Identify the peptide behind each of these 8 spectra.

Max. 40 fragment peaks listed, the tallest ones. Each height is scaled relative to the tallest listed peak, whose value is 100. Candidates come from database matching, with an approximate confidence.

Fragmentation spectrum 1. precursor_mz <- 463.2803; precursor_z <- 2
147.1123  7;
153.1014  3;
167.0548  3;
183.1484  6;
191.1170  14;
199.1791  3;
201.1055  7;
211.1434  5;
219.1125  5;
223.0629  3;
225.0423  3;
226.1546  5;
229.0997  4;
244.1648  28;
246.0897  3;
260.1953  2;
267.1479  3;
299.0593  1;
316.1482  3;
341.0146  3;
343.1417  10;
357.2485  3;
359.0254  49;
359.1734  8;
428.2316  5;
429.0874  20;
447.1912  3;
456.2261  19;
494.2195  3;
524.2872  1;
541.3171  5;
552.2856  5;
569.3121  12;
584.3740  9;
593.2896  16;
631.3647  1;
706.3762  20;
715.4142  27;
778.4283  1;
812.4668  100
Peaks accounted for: 147.1123 -> y1 +K, 244.1648 -> y2 +P, 357.2485 -> y3 +L, 584.3740 -> y5 +NL, 715.4142 -> y6 +M, 812.4668 -> y7 +P, 211.1434 -> b2 +LP, 456.2261 -> b4 +MN, 569.3121 -> b5 +L, 226.1546 -> y2-18, 552.2856 -> b5-17, 183.1484 -> a2, 428.2316 -> a4, 541.3171 -> a5, 201.1055 -> internal PM-28, 229.0997 -> internal PM, 246.0897 -> internal MN, 343.1417 -> internal PMN, 359.1734 -> internal MNL
Candidate: LPMNLLPK 99%
Backbone bonds with an ion: 7 of 7 | Species: Homo sapiens | Residues whose order the peaks leave open: none

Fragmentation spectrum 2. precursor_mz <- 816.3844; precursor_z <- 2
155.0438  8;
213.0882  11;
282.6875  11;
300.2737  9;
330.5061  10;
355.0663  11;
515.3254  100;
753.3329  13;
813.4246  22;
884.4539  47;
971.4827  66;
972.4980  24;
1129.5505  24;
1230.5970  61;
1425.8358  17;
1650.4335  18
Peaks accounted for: 884.4539 -> y8, 971.4827 -> y9 +S, 1129.5505 -> y11 +SA, 1230.5970 -> y12 +T, 155.0438 -> b2-17
Candidate: GNTETSASASQTNHVK 90%
Backbone bonds with an ion: 4 of 15 | Species: Homo sapiens | Residues whose order the peaks leave open: G1-E4, S6-A7, A9-K16

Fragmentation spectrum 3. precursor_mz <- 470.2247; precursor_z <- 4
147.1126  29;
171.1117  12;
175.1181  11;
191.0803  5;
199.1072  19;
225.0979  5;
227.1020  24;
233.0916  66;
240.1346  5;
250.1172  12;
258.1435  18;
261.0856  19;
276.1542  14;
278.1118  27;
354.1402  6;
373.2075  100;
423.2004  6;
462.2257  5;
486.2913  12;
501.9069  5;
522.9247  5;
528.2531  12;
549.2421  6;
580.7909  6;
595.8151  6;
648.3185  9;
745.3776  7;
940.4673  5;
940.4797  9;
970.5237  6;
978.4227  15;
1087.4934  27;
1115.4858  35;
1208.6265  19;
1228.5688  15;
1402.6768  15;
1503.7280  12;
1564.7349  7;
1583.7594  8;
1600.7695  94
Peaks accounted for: 147.1126 -> y1 +K, 276.1542 -> y2 +E, 373.2075 -> y3 +P, 486.2913 -> y4 +I, 940.4673 -> y8, 1402.6768 -> y12, 1503.7280 -> y13 +T, 501.9069 -> y13^3, 1600.7695 -> y14 +P, 278.1118 -> b2 +YN, 258.1435 -> y2-18, 462.2257 -> y8-17^2, 580.7909 -> y10-18^2, 1583.7594 -> y14-17, 261.0856 -> b2-17, 250.1172 -> a2, 171.1117 -> internal PT-28, 199.1072 -> internal PT, 225.0979 -> internal SH, 227.1020 -> internal PE, 354.1402 -> internal TDH, 423.2004 -> internal PTSH
Candidate: YNPTSHHTTTDHIPEK 99%
Backbone bonds with an ion: 8 of 15 | Species: Homo sapiens | Residues whose order the peaks leave open: Y1-N2, S5-T8, T9-H12

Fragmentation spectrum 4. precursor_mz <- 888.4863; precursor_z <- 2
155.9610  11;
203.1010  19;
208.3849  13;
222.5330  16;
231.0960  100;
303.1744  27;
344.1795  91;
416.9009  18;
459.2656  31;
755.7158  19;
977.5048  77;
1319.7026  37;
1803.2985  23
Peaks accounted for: 977.5048 -> y9, 1319.7026 -> y12 +QTL, 231.0960 -> b2 +TE, 344.1795 -> b3 +L, 203.1010 -> a2
Candidate: TELLQTLSSDVSELLK 90%
Backbone bonds with an ion: 4 of 15 | Species: Homo sapiens | Residues whose order the peaks leave open: T1-E2, Q5-L7, S8-K16

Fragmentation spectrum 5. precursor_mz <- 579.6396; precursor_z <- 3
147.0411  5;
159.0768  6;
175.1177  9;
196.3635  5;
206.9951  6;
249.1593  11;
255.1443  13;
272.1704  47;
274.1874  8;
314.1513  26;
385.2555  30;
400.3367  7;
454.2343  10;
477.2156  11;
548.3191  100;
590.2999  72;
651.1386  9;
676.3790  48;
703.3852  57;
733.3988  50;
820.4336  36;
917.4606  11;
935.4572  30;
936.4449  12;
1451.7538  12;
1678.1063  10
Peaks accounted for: 175.1177 -> y1 +R, 272.1704 -> y2 +P, 385.2555 -> y3 +L, 548.3191 -> y4 +Y, 676.3790 -> y6 +GA, 733.3988 -> y7 +G, 820.4336 -> y8 +S, 935.4572 -> y9 +D, 314.1513 -> b3 +LPC, 590.2999 -> b5 +IY, 703.3852 -> b6 +L, 255.1443 -> y2-17, 477.2156 -> internal PCIY
Candidate: LPCIYLVDSGGAYLPR 99%
Backbone bonds with an ion: 11 of 15 | Species: Homo sapiens | Residues whose order the peaks leave open: L1-C3, I4-Y5, G11-A12

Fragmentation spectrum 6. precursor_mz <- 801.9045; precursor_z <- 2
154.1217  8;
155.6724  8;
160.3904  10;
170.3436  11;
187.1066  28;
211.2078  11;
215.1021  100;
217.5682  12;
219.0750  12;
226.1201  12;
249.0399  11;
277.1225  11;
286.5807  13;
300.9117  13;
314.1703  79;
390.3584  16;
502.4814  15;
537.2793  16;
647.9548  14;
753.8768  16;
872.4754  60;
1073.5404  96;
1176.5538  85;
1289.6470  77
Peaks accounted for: 1073.5404 -> y10, 537.2793 -> y10^2, 1176.5538 -> y11 +C, 1289.6470 -> y12 +I, 215.1021 -> b2 +DV, 314.1703 -> b3 +V, 187.1066 -> a2
Candidate: DVVICPDASLEDAKK 90%
Backbone bonds with an ion: 4 of 14 | Species: Homo sapiens | Residues whose order the peaks leave open: D1-V2, P6-K15

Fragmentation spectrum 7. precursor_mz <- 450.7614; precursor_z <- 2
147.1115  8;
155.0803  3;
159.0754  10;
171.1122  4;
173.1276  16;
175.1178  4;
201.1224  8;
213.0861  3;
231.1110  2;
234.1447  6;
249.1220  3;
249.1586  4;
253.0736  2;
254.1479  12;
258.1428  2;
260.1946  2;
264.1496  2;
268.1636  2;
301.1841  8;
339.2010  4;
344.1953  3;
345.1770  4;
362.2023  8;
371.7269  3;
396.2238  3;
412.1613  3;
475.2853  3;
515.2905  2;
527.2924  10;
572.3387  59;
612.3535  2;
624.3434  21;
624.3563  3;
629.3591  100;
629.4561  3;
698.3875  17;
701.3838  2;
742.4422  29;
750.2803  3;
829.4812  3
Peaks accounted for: 147.1115 -> y1 +K, 234.1447 -> y2 +S, 362.2023 -> y3 +Q, 475.2853 -> y4 +L, 572.3387 -> y5 +P, 629.3591 -> y6 +G, 742.4422 -> y7 +L, 371.7269 -> y7^2, 829.4812 -> y8 +S, 159.0754 -> b2 +AS, 344.1953 -> y3-18, 345.1770 -> y3-17, 254.1479 -> b3-18, 155.0803 -> internal GP, 171.1122 -> internal LG, 173.1276 -> internal SL-28, 201.1224 -> internal SL, 258.1428 -> internal SLG, 268.1636 -> internal LGP, 339.2010 -> internal PLQ, 396.2238 -> internal GPLQ
Candidate: ASLGPLQSK 99%
Backbone bonds with an ion: 8 of 8 | Species: Homo sapiens | Residues whose order the peaks leave open: none

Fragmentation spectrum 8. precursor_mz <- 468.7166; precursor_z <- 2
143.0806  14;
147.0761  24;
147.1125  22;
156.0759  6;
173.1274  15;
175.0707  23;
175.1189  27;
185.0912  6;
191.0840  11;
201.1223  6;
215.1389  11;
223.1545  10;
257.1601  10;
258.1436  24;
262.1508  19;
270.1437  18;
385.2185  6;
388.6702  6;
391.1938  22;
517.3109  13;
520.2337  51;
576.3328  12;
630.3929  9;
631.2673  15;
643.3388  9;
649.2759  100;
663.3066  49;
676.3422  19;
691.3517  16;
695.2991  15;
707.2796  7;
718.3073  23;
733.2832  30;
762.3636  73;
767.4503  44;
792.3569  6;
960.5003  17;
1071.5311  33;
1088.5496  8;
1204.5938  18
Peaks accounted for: 175.1189 -> y1 +R, 262.1508 -> y2 +S, 391.1938 -> y3 +E, 520.2337 -> y4 +E, 649.2759 -> y5 +E, 762.3636 -> y6 +L, 175.0707 -> b2 +SS, 631.2673 -> y5-18, 270.1437 -> b3-18, 147.0761 -> a2, 173.1274 -> internal SL-28, 201.1223 -> internal SL
Candidate: SSLEEESR 99%
Backbone bonds with an ion: 6 of 7 | Species: Homo sapiens | Residues whose order the peaks leave open: none

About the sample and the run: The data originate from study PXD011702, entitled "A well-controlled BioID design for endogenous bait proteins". Taxon: Homo sapiens. The sample was digested using trypsin. Analysis was carried out on Q Exactive. Where isotope peaks gave a fragment's charge, it was converted to its singly charged m/z.